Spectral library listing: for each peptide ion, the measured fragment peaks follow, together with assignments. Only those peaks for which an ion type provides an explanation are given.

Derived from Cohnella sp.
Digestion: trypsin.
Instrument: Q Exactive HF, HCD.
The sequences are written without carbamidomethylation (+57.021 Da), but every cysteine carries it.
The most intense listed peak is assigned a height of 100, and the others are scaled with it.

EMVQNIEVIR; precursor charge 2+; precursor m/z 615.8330
101.0717 28 imm Q
102.0554 38 a1
104.0532 9 imm M
158.0927 8 y1-NH3
175.1195 85 y1
233.0963 65 a2
243.0799 15 b2-H2O
261.0912 65 b2
288.2032 26 y2
342.1473 13 b3-H2O
357.1759 10 NIE internal
387.2728 25 y3
427.2498 18 y7-H2O++
516.3167 58 y4
629.3996 31 y5
743.4416 100 y6
854.4755 30 y7-NH3
871.5036 90 y7
970.5701 53 y8
Reliability: 0.99

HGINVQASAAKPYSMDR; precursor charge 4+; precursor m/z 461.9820
101.0712 24 imm Q
110.0716 45 imm H
136.0760 37 imm Y
175.1196 37 y1
195.0879 12 b2
308.1723 14 b3
422.2140 87 b4
521.2830 46 b5
563.2725 26 y10++
598.7918 30 y11++
649.3439 13 b6
768.3359 100 y6
Reliability: 0.99

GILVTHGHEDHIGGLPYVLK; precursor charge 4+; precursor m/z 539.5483
110.0716 10 imm H
129.1024 9 y1-H2O
130.0865 5 y1-NH3
136.0760 2 imm Y
143.1181 100 a2
147.1129 14 y1
171.1131 19 b2
185.1653 13 LV-CO internal
195.0884 2 HG internal
201.1233 2 VT internal
213.1601 6 LV internal
223.1558 1 HI-CO internal
228.1348 2 IGG internal
233.1285 2 PY-CO internal
239.1138 3 TH internal
242.1868 2 y2-H2O
251.1504 1 HI internal
260.1967 11 y2
261.1234 3 PY internal
284.1973 5 b3
310.1949 2 y5++
359.2642 3 y3
360.1917 4 PYV internal
522.3312 1 y4
548.8301 3 y10++
557.9584 6 y15+++
591.6412 16 y16+++
598.7957 2 b11++
606.3391 2 y11++
619.3851 9 y5
624.6632 8 y17+++
662.3581 20 y18+++
683.8467 8 b13++
712.3578 1 b14++
767.9041 9 y14++
789.4915 3 y7
836.4318 6 y15++
846.5093 23 y8
886.9608 8 y16++
959.5906 7 y9
1366.6827 2 b13
Reliability: 0.99

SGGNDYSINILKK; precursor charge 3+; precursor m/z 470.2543
117.0664 30 a2
127.0508 5 b2-H2O
129.1026 100 y1-H2O
130.0867 11 y1-NH3
136.0761 38 imm Y
145.0612 43 b2
147.1132 23 y1
184.0731 4 b3-H2O
202.0827 7 b3
229.0950 5 GGN internal
257.1994 3 y2-H2O
275.2086 17 y2
287.0997 10 GND internal
308.2148 4 y5++
315.1678 6 SIN internal
316.1270 4 b4
341.2198 7 INI internal
344.1200 8 GGND internal
388.2920 15 y3
408.2780 7 y7++
413.1451 4 b5-H2O
414.1312 4 b5-NH3
428.2513 5 SINI internal
431.1528 14 b5
489.8048 10 y8++
501.3763 10 y4
547.3190 10 y9++
594.2222 4 b6
598.3976 4 y5-NH3
604.3417 9 y10++
615.4210 31 y5
632.8483 17 y11++
652.8495 6 y12-NH3++
661.3618 21 y12++
663.2452 3 b7-H2O
728.5063 14 y6
815.5356 33 y7
978.6027 11 y8
1093.6335 5 y9
Reliability: 0.99

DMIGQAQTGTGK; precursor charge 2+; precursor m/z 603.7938
101.0714 11 imm Q
129.1028 36 y1-H2O
130.0865 14 y1-NH3
147.1130 29 y1
187.1090 5 y2-NH3
204.1353 8 y2
219.0807 59 a2
247.0751 87 b2
299.1719 7 IGQ internal
360.1588 12 b3
362.2047 13 y4
463.2525 21 y5
472.2503 5 y10-NH3++
480.7603 10 y10++
574.2877 8 y6-NH3
591.3098 7 y6
662.3502 32 y7
773.3735 6 y8-NH3
790.4093 11 y8
829.4186 7 y9-H2O
830.4074 9 y9-NH3
847.4294 100 y9
960.5131 18 y10
Reliability: 0.99